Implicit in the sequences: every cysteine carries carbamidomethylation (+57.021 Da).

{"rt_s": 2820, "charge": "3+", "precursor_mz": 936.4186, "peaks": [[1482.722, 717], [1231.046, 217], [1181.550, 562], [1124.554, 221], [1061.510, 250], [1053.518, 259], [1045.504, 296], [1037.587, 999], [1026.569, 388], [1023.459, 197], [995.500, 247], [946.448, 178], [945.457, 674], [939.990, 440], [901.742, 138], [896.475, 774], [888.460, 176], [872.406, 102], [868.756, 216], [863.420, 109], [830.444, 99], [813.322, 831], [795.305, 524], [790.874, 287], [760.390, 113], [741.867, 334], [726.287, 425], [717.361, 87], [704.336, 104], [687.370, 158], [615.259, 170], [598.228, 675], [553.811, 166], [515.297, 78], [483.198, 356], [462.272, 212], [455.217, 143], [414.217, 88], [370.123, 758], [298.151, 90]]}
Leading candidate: not identified
Precursor neutral mass: 2806.234 Da

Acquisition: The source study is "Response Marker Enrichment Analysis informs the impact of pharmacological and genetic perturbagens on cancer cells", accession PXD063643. Species of origin: Homo sapiens. The sample: strain: P31/FUJ; material: acute myeloid leukaemia cell line cells; health: acute myeloid leukaemia; treatment: cytarabine; dose: 2 µM; time: 2 h; extract: phosphopeptide enrichment (TiO2). Cleaved with trypsin. The data come from Q Exactive.